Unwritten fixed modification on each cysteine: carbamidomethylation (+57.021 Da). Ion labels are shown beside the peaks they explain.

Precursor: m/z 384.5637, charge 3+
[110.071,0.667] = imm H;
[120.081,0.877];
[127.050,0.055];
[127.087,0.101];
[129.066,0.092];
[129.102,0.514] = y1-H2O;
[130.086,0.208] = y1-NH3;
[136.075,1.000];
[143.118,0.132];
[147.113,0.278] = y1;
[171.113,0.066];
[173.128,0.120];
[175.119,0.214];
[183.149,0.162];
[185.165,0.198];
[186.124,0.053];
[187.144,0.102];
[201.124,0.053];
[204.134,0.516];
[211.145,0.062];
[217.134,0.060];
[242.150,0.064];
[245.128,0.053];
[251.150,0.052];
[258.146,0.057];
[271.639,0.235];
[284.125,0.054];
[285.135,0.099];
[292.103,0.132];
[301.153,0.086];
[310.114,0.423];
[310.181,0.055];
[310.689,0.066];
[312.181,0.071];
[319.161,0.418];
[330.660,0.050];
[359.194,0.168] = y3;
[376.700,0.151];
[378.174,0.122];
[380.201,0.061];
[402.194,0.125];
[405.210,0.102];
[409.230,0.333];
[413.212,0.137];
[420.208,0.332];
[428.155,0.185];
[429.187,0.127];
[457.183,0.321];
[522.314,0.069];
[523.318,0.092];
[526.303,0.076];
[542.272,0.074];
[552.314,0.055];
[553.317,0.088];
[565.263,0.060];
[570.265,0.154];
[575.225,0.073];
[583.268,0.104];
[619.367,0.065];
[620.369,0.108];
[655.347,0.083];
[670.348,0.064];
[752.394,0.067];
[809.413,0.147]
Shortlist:
#1 KLSLTLHPDK 45%
Looks chimeric with: AGLVGPELHEK [z=3] - 129.066 (b2), 242.150 (b3), 413.212 (y3), 752.394 (y6), 809.413 (y7)

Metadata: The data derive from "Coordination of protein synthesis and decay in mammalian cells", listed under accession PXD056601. The sample under study is from Mus musculus. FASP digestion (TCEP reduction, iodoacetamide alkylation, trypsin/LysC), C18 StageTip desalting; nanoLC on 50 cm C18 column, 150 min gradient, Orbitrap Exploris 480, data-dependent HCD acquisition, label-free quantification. Digested with trypsin. Spectra were acquired by HCD fragmentation; the instrument was Orbitrap Exploris 480.